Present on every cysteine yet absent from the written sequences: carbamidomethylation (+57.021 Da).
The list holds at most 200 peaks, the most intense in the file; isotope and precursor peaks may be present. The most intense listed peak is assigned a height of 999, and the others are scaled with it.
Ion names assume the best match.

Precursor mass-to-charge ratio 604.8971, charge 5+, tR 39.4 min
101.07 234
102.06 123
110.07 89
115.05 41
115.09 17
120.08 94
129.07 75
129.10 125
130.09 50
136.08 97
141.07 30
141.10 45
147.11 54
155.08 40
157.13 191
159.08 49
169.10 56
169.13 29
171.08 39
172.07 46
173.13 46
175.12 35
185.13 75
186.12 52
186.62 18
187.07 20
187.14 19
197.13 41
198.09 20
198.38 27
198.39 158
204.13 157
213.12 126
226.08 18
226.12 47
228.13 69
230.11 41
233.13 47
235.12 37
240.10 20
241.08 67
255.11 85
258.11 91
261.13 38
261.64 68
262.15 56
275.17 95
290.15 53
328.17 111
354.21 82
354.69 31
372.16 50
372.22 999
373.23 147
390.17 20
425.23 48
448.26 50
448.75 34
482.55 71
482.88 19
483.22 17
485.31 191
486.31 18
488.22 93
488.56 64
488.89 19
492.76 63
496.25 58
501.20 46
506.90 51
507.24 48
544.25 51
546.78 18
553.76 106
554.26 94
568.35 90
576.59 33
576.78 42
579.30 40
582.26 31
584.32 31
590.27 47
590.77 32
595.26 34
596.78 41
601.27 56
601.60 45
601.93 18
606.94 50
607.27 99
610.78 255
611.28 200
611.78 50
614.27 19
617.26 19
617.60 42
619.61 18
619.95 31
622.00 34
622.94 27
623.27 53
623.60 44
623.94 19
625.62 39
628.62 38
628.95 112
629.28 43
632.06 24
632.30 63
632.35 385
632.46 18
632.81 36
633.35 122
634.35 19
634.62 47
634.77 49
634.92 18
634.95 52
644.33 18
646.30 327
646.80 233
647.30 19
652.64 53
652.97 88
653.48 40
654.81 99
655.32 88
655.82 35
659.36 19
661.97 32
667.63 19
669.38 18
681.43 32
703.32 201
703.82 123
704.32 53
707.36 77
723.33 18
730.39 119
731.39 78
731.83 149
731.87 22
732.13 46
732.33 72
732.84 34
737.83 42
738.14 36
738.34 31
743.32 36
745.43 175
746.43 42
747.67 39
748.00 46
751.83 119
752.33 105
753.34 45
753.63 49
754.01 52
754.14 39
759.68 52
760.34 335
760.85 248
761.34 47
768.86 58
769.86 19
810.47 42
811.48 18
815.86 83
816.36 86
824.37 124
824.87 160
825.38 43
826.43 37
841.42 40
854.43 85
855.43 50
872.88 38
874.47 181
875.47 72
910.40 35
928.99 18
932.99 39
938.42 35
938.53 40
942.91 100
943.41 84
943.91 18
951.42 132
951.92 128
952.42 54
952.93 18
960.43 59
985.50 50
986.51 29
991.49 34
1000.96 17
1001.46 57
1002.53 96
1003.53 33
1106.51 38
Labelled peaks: 372.22 y4, 632.35 y6, 760.34 b16++, 646.30 b13++, 610.78 b12++, 760.85 b16++ isotope, 101.07 Imm-Q, 646.80 b13++ isotope, 703.32 b14++, 611.28 b12++ isotope, 485.31 y5, 874.47 y8, 745.43 y7, 824.87 b17++ isotope, 204.13 y2, 731.83 b15++, 373.23 y4 isotope, 951.42 b20-H2O++, 951.92 b20-H2O++ isotope, 213.12 b5++, 129.10 y1-H2O, 824.37 b17++, 102.06 Imm-E, 703.82 b14++ isotope, 633.35 y6 isotope, 751.83 b16-NH3++, 328.17 b4, 553.76 b11++, 752.33 b16-NH3++ isotope, 607.27 b19+++ isotope, 1002.53 y9, 275.17 y3, 120.08 Imm-F, 554.26 b11++ isotope, 488.22 b15+++, 258.11 internal-QE, 568.35 y6-CH4SO, 110.07 Imm-H, 816.36 b17-NH3++ isotope, 854.43 b9, 815.86 b17-NH3++, 354.21 y4-H2O, 707.36 b8, 129.07 internal-AG, 875.47 y8 isotope, 732.33 b15++ isotope, 228.13 internal-VQ, 261.64 b6++, 488.56 b15+++ isotope, 492.76 y9-H2O++, 960.43 b20++, 496.25 b10++, 1001.46 b21-NH3++, 169.10 internal-PA, 952.42 b20-H2O++ 2nd isotope, 147.11 y1, 290.15 b7++, 704.32 b14++ 2nd isotope, 186.12 y2-H2O, 372.16 internal-EIM(ox)-H2O, 855.43 b9 isotope, 611.78 b12++ 2nd isotope, 985.50 y9-NH3, 606.94 b19+++, 130.09 y1-NH3, 159.08 internal-GT, 425.23 b5, 233.13 internal-IM(ox)-CO, 761.34 b16++ 2nd isotope, 226.12 internal-PAG, 172.07 internal-NG, 141.10 internal-PA-CO, 825.38 b17++ 2nd isotope, 810.47 y8-CH4SO, 746.43 y7 isotope, 115.05 internal-GG, 230.11 internal-QE-CO, 579.30 b7, 155.08 internal-GP, 938.53 y9-CH4SO, 1106.51 b11, 872.88 b18-NH3++, 261.13 internal-IM(ox), 826.43 a9, 732.84 b15++ 2nd isotope, 991.49 b10, 1003.53 y9 isotope, 681.43 y7-CH4SO, 141.07 internal-GT-H2O, 986.51 y9-NH3 isotope, 390.17 internal-EIM(ox), 240.10 internal-QE-H2O, 647.30 b13++ 2nd isotope, 488.89 b15+++ 2nd isotope, 634.35 y6 2nd isotope, 486.31 y5 isotope, 952.93 b20-H2O++ 3rd isotope, 723.33 b15-NH3++, 811.48 y8-CH4SO isotope, 186.62 y4++, 1000.96 b21-H2O++
Candidates:
- GRGGPPGQFHDNANGGQNGTVQEIM(ox)IPAGK (99%)
Modified residues: oxidation on M25; Precursor error: +5.7 ppm; Neutral mass: 3019.449 Da; Order taken from the database: G1-G4, N18-G19

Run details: The sample comes from Homo sapiens. Experimental condition: strain: HEK293; material: cells; fraction: 06. Protein digestion was performed with trypsin. Fragmentation method: HCD.